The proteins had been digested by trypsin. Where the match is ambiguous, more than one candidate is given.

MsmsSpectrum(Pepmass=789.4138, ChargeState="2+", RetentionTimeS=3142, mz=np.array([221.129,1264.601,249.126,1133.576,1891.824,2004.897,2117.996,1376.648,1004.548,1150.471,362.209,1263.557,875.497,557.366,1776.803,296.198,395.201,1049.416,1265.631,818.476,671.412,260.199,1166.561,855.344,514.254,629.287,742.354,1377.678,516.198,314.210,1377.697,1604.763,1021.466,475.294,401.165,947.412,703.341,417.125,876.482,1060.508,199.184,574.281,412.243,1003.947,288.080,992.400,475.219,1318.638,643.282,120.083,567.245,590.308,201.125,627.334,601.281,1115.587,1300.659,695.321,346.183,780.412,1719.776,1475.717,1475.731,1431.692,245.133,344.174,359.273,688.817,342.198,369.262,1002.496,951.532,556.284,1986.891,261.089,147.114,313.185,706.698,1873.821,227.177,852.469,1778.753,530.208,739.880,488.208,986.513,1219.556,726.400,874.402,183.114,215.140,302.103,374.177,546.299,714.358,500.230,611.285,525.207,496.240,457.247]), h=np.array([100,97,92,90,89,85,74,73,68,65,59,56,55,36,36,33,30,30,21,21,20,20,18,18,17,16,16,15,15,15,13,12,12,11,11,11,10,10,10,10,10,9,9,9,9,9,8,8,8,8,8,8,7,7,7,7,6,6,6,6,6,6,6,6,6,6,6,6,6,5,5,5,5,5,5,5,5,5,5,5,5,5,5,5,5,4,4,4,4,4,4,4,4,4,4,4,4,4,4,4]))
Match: VTLMEEGFNPTVIK
Chance of being right: 0.99
Modified residues: none
Elemental formula: C71H116N16O22S
Explained intensity: 34%
Bond coverage: 12 of 13
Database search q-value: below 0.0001
Peak labels: 147.114 = y1, 260.199 = y2, 359.273 = y3, 557.366 = y5, 671.412 = y6, 818.476 = y7, 875.497 = y8, 1004.548 = y9, 1133.576 = y10, 1264.601 = y11, 1377.697 = y12, 739.880 = y13^2+, 201.125 = b2, 314.210 = b3, 574.281 = b5, 703.341 = b6, 1021.466 = b9, 1219.556 = b11, 1318.638 = b12, 1431.692 = b13, 986.513 = y9-18, 1115.587 = y10-18, 183.114 = b2-18, 296.198 = b3-18, 556.284 = b5-18, 742.354 = b7-18, 1300.659 = b12-18, 546.299 = a5, 780.412 = p-18^2+, 346.183 = int. TLM, 374.177 = int. LME, 475.219 = int. TLME, 120.083 = imm. F